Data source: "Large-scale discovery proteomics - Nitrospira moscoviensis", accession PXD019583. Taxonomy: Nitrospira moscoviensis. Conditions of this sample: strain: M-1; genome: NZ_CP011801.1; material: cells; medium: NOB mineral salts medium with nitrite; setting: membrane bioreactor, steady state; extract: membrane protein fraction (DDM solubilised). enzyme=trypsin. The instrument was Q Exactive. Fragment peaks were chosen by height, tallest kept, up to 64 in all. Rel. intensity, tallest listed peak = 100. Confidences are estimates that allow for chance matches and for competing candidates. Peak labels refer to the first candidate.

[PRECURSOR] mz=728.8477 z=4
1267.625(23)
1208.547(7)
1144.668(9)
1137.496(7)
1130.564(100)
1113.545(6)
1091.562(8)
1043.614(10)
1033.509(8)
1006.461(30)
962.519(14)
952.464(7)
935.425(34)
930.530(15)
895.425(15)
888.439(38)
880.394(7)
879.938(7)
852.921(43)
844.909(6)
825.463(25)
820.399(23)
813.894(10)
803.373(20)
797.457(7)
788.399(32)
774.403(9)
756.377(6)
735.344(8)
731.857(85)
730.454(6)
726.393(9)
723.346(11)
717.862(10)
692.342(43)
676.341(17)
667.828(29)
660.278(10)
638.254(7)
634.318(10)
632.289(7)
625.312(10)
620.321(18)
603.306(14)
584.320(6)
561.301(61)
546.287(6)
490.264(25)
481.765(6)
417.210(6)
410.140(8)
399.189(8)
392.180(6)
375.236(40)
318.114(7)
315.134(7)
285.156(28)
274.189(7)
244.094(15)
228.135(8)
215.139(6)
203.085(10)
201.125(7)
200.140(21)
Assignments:
274.19: y2 +VR
375.24: y3 +T
490.26: y4 +D
561.30: y5 +A
692.34: y6 +M
820.40: y7 +Q
935.43: y8 +D
1006.46: y9 +A
1137.50: y10 +M
1208.55: y11 +A
584.32: b5
726.39: b7 +AA
825.46: b8 +V
962.52: b9 +H
481.77: b9^2+
1091.56: b10 +E
546.29: b10^2+
603.31: b11^2+ +N
667.83: b12^2+ +E
731.86: b13^2+ +Q
788.40: b14^2+ +I
852.92: b15^2+ +E
888.44: b16^2+ +A
880.39: b24^3+
803.37: y7-NH3
723.35: b13-NH3^2+
201.13: int TV
203.09: int AM
244.09: int EN
315.13: int ADQ
318.11: int MAD
Sequences that fit:
  ANRIEAAVHENEQIEAMADQMADTVR (very high)
Elemental formula: C118H194N38O44S2
Calculated monoisotopic mass: 2911.3553 Da
Error: +2.2 ppm
Backbone bonds with an ion: 19 of 25
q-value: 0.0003
Protein: Tetratricopeptide repeat protein (NITMOv2_3816, A0A0K2GGZ1)
Residues: 47-72
Order not fixed by the main ion series: A1-E5, V25-R26
Likely co-fragmented peptide: VANLYDMIHPNALDNMTVR [z=3] - b3 285.16, y5 620.32, y6 735.34, y9 1033.51, y10 1130.56, y11 1267.63